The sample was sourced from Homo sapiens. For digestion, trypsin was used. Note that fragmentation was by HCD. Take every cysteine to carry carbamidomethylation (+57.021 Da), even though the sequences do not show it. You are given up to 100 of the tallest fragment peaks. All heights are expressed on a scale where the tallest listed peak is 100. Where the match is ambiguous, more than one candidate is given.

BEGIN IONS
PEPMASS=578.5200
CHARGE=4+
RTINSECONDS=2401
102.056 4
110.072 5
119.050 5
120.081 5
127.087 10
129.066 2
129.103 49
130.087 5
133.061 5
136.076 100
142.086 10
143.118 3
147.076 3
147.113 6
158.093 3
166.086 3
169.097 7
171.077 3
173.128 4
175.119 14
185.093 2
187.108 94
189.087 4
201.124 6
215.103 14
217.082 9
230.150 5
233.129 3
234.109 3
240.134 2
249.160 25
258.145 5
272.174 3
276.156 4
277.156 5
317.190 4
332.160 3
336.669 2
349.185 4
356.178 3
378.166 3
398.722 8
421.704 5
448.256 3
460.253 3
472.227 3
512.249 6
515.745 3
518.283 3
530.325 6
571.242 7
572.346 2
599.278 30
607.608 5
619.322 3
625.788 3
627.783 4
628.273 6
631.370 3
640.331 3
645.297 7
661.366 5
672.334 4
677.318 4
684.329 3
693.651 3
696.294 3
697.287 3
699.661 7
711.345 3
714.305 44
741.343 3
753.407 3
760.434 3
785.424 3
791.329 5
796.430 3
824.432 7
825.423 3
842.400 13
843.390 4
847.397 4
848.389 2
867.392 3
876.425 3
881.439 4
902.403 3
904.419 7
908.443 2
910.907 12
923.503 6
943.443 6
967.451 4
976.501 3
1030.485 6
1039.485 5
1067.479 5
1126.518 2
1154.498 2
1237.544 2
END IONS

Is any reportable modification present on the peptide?
No, nothing to report.

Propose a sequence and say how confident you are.
DVYLSPRDDGYSTKDSYSSR (prob. 99%)

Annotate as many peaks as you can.
136.076 -> Y immonium, 158.093 -> y1-NH3, 171.077 -> int(ST-H2O), 173.128 -> int(LS-CO), 175.119 -> y1, 185.093 -> int(SP), 187.108 -> a2, 189.087 -> int(ST), 201.124 -> int(LS), 215.103 -> b2, 230.150 -> int(TK), 249.160 -> int(YL-CO), 277.156 -> int(YL), 332.160 -> y3-NH3, 349.185 -> y3, 378.166 -> b3, 421.704 -> y7++, 472.227 -> y8++, 512.249 -> y4, 515.745 -> y9++, 599.278 -> y5, 607.608 -> y16+++, 625.788 -> y11++, 645.297 -> y17+++, 696.294 -> y6-H2O, 699.661 -> y18+++, 714.305 -> y6, 842.400 -> y7, 867.392 -> y15++, 910.907 -> y16++, 943.443 -> y8, 967.451 -> y17++, 1030.485 -> y9

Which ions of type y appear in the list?
y1, y3, y4, y5, y6, y7, y8, y9, y11, y15, y16, y17 and y18.

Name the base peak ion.
The ion Y immonium accounts for m/z 136.076: the immonium ion of tyrosine.

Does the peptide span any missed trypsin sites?
The peptide has 2, after R7 and K14.

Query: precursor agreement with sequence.
The calculated m/z is 578.5173, so the error is +4.7 ppm.